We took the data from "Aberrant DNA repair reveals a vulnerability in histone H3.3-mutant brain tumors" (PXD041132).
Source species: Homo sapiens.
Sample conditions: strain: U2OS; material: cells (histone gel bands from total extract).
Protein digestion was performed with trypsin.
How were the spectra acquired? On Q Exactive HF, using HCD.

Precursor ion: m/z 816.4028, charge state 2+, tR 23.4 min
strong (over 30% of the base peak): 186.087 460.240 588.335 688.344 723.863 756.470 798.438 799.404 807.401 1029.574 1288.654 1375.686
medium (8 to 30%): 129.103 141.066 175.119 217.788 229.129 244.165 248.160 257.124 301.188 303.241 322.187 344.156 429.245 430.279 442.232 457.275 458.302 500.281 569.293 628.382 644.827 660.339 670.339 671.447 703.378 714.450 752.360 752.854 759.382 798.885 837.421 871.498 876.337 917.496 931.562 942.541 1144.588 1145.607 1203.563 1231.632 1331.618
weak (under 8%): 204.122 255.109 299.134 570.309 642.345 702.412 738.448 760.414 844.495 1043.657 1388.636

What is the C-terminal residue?
K (lysine).

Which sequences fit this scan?
GGAASGSDSADKKAQGPK
Estimated probability: 99%

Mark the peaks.
precursor-H2O(2+) 807.401
y14(2+) 688.344
b3 186.087
y13 1288.654
y15(2+) 723.863
y14 1375.686
y10 1029.574
y7 756.470
y3 301.188
y13(2+) 644.827
y1-H2O 129.103
y11 1144.588
y6 628.382
y5 500.281
a4 229.129
y8 871.498
b4 257.124
y12 1231.632
y2 244.165
y9 942.541
y16(2+) 759.382
b15 1331.618
b5 344.156
b11 876.337
y4 429.245
b14 1203.563
b16 1388.636

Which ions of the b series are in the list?
b3, b4, b5, b11, b14, b15 and b16.

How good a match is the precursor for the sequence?
The m/z should be 816.4028 in theory, so the error is 0.0 ppm.

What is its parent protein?
Peptidyl-prolyl cis-trans isomerase NIMA-interacting 4 (PIN4, Q9Y237), residues 15 to 32.